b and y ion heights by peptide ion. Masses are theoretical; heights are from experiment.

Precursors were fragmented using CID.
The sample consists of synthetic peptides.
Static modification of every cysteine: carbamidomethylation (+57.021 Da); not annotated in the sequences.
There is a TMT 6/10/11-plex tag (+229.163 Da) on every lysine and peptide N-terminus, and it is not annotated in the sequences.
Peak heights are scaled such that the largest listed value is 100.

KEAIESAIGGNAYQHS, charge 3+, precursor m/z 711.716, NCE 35
243.109 = 7 "y2"
358.739 = 7 "b2^2"
371.167 = 1 "y3"
394.258 = 7 "b3^2"
450.800 = 10 "b4^2"
515.321 = 11 "b5^2"
534.231 = 20 "y4"
558.837 = 14 "b6^2"
587.428 = 3 "b1"
594.355 = 37 "b7^2"
605.268 = 3 "y5"
650.897 = 32 "b8^2"
673.820 = 1 "y13^2"
679.408 = 29 "b9^2"
716.471 = 2 "b2"
764.940 = 22 "b11^2"
776.332 = 5 "y7"
787.508 = 2 "b3"
800.459 = 82 "b12^2"
833.354 = 16 "y8"
881.991 = 44 "b13^2"
900.592 = 3 "b4"
946.438 = 100 "y9"
1017.475 = 2 "y10"
1029.635 = 3 "b5"
1104.507 = 4 "y11"
1116.667 = 1 "b6"
1187.704 = 3 "b7"
1233.549 = 1 "y12"
1300.788 = 3 "b8"

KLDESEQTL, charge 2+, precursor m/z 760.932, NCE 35
472.794 = 9 "b4^2"
516.310 = 7 "b5^2"
580.832 = 35 "b6^2"
587.428 = 5 "b1"
644.861 = 100 "b7^2"
695.385 = 80 "b8^2"
700.512 = 4 "b2"
706.325 = 3 "y6"
815.539 = 19 "b3"
944.582 = 4 "b4"
1031.614 = 3 "b5"
1160.656 = 9 "b6"
1288.715 = 3 "b7"

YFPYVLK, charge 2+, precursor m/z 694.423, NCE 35
376.276 = 25 "y1"
393.234 = 45 "b1"
424.776 = 1 "y5^2"
489.360 = 23 "y2"
498.310 = 4 "y6^2"
540.302 = 70 "b2"
588.428 = 11 "y3"
637.355 = 4 "b3"
751.492 = 7 "y4"
800.418 = 8 "b4"
848.544 = 100 "y5"
899.486 = 16 "b5"
995.613 = 39 "y6"
1012.570 = 13 "b6"

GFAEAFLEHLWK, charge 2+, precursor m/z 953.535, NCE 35
287.192 = 4 "b1"
376.276 = 39 "y1"
434.260 = 19 "b2"
505.297 = 19 "b3"
527.816 = 1 "y6^2"
562.355 = 89 "y2"
601.350 = 2 "y7^2"
616.319 = 22 "b9^2"
634.340 = 66 "b4"
636.869 = 2 "y8^2"
672.861 = 11 "b10^2"
675.439 = 45 "y3"
701.390 = 1 "y9^2"
705.377 = 53 "b5"
736.909 = 4 "y10^2"
765.901 = 5 "b11^2"
810.443 = 5 "y11^2"
812.498 = 82 "y4"
852.445 = 72 "b6"
941.541 = 17 "y5"
965.529 = 41 "b7"
1054.625 = 40 "y6"
1094.572 = 100 "b8"
1201.693 = 38 "y7"
1231.631 = 53 "b9"
1272.730 = 42 "y8"
1344.715 = 49 "b10"
1401.773 = 14 "y9"
1472.810 = 14 "y10"
1530.794 = 21 "b11"
1619.878 = 3 "y11"

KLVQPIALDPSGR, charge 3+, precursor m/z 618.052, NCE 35
294.218 = 1 "b1^2"
350.760 = 3 "b2^2"
400.294 = 9 "b3^2"
416.225 = 70 "y4"
463.259 = 3 "y9^2"
464.323 = 21 "b4^2"
512.850 = 2 "b5^2"
569.392 = 8 "b6^2"
604.910 = 5 "b7^2"
661.452 = 3 "b8^2"
715.373 = 3 "y7"
718.966 = 100 "b9^2"
799.581 = 2 "b3"
925.510 = 6 "y9"
927.639 = 4 "b4"
1053.569 = 1 "y10"

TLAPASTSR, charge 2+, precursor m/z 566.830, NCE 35
175.119 = 14 "y1"
262.151 = 4 "y2"
331.218 = 32 "b1"
345.182 = 2 "y7^2"
363.199 = 2 "y3"
401.725 = 3 "y8^2"
444.302 = 47 "b2"
450.231 = 5 "y4"
515.339 = 100 "b3"
521.268 = 13 "y5"
612.392 = 3 "b4"
618.321 = 82 "y6"
683.429 = 38 "b5"
689.358 = 49 "y7"
770.461 = 24 "b6"
802.442 = 59 "y8"
871.509 = 18 "b7"
958.541 = 22 "b8"

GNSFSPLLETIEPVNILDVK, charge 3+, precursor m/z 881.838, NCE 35
287.192 = 1 "b1"
376.276 = 55 "y1"
401.235 = 7 "b2"
408.773 = 3 "y5^2"
475.344 = 14 "y2"
488.267 = 3 "b3"
515.329 = 6 "y7^2"
563.855 = 23 "y8^2"
590.371 = 32 "y3"
635.335 = 17 "b4"
684.919 = 17 "y10^2"
703.455 = 32 "y4"
722.367 = 35 "b5"
735.442 = 16 "y11^2"
799.964 = 10 "y12^2"
816.539 = 13 "y5"
819.420 = 32 "b6"
856.506 = 9 "y13^2"
913.048 = 1 "y14^2"
930.582 = 20 "y6"
932.504 = 25 "b7"
961.574 = 4 "y15^2"
1029.651 = 3 "y7"
1045.588 = 16 "b8"
1122.141 = 1 "y18^2"
1126.703 = 100 "y8"
1174.631 = 17 "b9"
1255.746 = 46 "y9"
1275.678 = 10 "b10"
1388.762 = 17 "b11"
1517.805 = 26 "b12"

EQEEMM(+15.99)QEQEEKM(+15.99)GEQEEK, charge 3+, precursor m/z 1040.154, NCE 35
505.318 = 8 "y2"
616.314 = 8 "b3"
726.892 = 8 "y8^2"
745.357 = 15 "b4"
762.419 = 8 "y4"
791.413 = 8 "y9^2"
948.484 = 15 "y6"
1012.471 = 100 "b12^2"
1179.021 = 15 "b15^2"
1243.050 = 8 "b16^2"
1307.572 = 8 "b17^2"
1372.093 = 15 "b18^2"

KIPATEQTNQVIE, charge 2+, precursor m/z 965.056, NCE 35
549.850 = 2 "b6^2"
587.428 = 8 "b1"
613.879 = 3 "b7^2"
664.403 = 4 "b8^2"
700.512 = 13 "b2"
721.424 = 10 "b9^2"
785.454 = 74 "b10^2"
834.988 = 100 "b11^2"
868.602 = 4 "b4"
891.530 = 61 "b12^2"
969.650 = 2 "b5"
1098.692 = 5 "b6"
1226.751 = 4 "b7"
1229.601 = 5 "y11"
1327.799 = 3 "b8"
1342.685 = 1 "y12"
1441.842 = 2 "b9"

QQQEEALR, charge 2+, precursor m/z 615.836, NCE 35
175.119 = 18 "y1"
288.203 = 4 "y2"
358.229 = 49 "b1"
359.240 = 80 "y3"
373.196 = 4 "y6^2"
437.225 = 1 "y7^2"
486.287 = 30 "b2"
488.283 = 87 "y4"
743.389 = 85 "b4"
745.384 = 11 "y6"
872.431 = 98 "b5"
873.442 = 65 "y7"
943.468 = 100 "b6"
1056.552 = 70 "b7"

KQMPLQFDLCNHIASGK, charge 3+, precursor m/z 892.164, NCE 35
358.247 = 1 "b2^2"
376.276 = 8 "y1"
421.258 = 5 "y6^2"
423.767 = 5 "b3^2"
433.297 = 12 "y2"
472.294 = 3 "b4^2"
478.280 = 3 "y7^2"
520.329 = 27 "y3"
528.836 = 9 "b5^2"
558.295 = 7 "y8^2"
587.428 = 8 "b1"
591.366 = 100 "y4"
592.865 = 26 "b6^2"
614.837 = 22 "y9^2"
666.399 = 7 "b7^2"
672.351 = 6 "y10^2"
704.450 = 43 "y5"
715.487 = 8 "b2"
723.913 = 57 "b8^2"
745.885 = 7 "y11^2"
780.455 = 12 "b9^2"
809.914 = 3 "y12^2"
841.509 = 26 "y6"
846.527 = 23 "b3"
860.470 = 42 "b10^2"
914.982 = 5 "y14^2"
917.491 = 35 "b11^2"
943.580 = 1 "b4"
955.552 = 14 "y7"
980.503 = 2 "y15^2"
986.021 = 98 "b12^2"
1042.563 = 36 "b13^2"
1044.532 = 3 "y16^2"
1056.664 = 5 "b5"
1078.081 = 31 "b14^2"
1115.583 = 6 "y8"
1121.598 = 3 "b15^2"
1150.108 = 5 "b16^2"
1184.723 = 6 "b6"
1228.667 = 11 "y9"
1331.791 = 4 "b7"
1343.694 = 5 "y10"
1446.818 = 22 "b8"
1490.762 = 3 "y11"
1559.902 = 7 "b9"
1618.821 = 2 "y12"
1719.933 = 3 "b10"
1828.958 = 2 "y14"
1833.976 = 4 "b11"

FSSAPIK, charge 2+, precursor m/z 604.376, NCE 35
372.744 = 1 "y5^2"
376.276 = 47 "y1"
377.239 = 35 "b1"
464.271 = 15 "b2"
489.360 = 16 "y2"
551.303 = 33 "b3"
586.413 = 100 "y3"
622.340 = 48 "b4"
657.450 = 18 "y4"
719.393 = 5 "b5"
744.482 = 20 "y5"
831.514 = 44 "y6"
832.477 = 33 "b6"

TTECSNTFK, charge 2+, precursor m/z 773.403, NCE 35
331.218 = 9 "b1"
369.721 = 7 "y4^2"
376.276 = 91 "y1"
413.237 = 2 "y5^2"
432.266 = 13 "b2"
523.344 = 47 "y2"
557.774 = 8 "y7^2"
561.308 = 89 "b3"
624.392 = 29 "y3"
721.339 = 48 "b4"
738.435 = 37 "y4"
808.371 = 22 "b5"
825.467 = 42 "y5"
922.414 = 19 "b6"
985.497 = 100 "y6"
1023.461 = 31 "b7"
1114.540 = 29 "y7"
1170.530 = 61 "b8"
1215.588 = 79 "y8"

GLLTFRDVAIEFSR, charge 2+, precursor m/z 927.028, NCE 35
287.192 = 3 "b1"
400.276 = 7 "b2"
409.219 = 30 "y3"
468.743 = 1 "y8^2"
513.360 = 16 "b3"
516.806 = 7 "b7^2"
538.262 = 6 "y4"
546.793 = 1 "y9^2"
566.340 = 3 "b8^2"
601.858 = 8 "b9^2"
614.407 = 9 "b4"
620.328 = 4 "y10^2"
651.346 = 4 "y5"
658.400 = 24 "b10^2"
670.852 = 3 "y11^2"
722.383 = 8 "y6"
722.922 = 36 "b11^2"
727.394 = 5 "y12^2"
761.476 = 10 "b5"
783.936 = 11 "y13^2"
796.456 = 28 "b12^2"
821.452 = 100 "y7"
839.972 = 29 "b13^2"
917.577 = 7 "b6"
936.479 = 21 "y8"
1032.604 = 93 "b7"
1092.580 = 2 "y9"
1131.672 = 6 "b8"
1202.709 = 9 "b9"
1239.648 = 4 "y10"
1315.794 = 14 "b10"
1340.696 = 2 "y11"
1444.836 = 52 "b11"
1453.780 = 1 "y12"
1566.864 = 1 "y13"
1591.905 = 7 "b12"
1678.937 = 21 "b13"